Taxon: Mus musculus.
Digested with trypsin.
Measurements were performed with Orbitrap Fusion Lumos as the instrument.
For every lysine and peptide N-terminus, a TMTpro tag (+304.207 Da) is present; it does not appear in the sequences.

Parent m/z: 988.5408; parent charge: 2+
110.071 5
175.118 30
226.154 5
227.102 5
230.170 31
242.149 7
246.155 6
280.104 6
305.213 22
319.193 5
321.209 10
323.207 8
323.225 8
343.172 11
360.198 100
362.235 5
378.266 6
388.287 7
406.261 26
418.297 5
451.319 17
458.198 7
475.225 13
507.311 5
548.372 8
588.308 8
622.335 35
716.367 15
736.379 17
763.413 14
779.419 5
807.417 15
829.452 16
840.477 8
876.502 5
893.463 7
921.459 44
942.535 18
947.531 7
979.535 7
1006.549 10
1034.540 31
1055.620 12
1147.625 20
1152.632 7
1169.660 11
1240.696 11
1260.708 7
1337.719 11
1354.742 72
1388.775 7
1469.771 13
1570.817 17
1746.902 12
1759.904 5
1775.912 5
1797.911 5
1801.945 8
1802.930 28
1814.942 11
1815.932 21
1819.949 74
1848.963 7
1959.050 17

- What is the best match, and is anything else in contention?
  TTDNANILLQIDNAR - high, 99%

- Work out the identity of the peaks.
  y1: 175.118
int(LQ): 242.149
y2: 246.155
intact tag: 305.213
y3-NH3: 343.172
y3: 360.198
a1: 378.266
b1: 406.261
y4-NH3: 458.198
y4: 475.225
b2: 507.311
y5: 588.308
b3: 622.335
y6: 716.367
b4: 736.379
a5: 779.419
b5: 807.417
y7: 829.452
a6: 893.463
b6: 921.459
y8: 942.535
precursor-H2O²⁺: 979.535
a7: 1006.549
b7: 1034.540
y9: 1055.620
b8: 1147.625
y10-NH3: 1152.632
y10: 1169.660
y11: 1240.696
b9: 1260.708
y12-NH3: 1337.719
y12: 1354.742
b10: 1388.775
y13: 1469.771
y14: 1570.817
b14: 1801.945

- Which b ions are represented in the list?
  b1, b2, b3, b4, b5, b6, b7, b8, b9, b10 and b14.

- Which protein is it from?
  Keratin, type I cytoskeletal 10 (KRT10, P13645, Homo sapiens), residues 214 to 228.

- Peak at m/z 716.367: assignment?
  Peak m/z 716.367 -> y6: the last 6 residues (QIDNAR), charge 1+.

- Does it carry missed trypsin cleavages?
  No missed sites.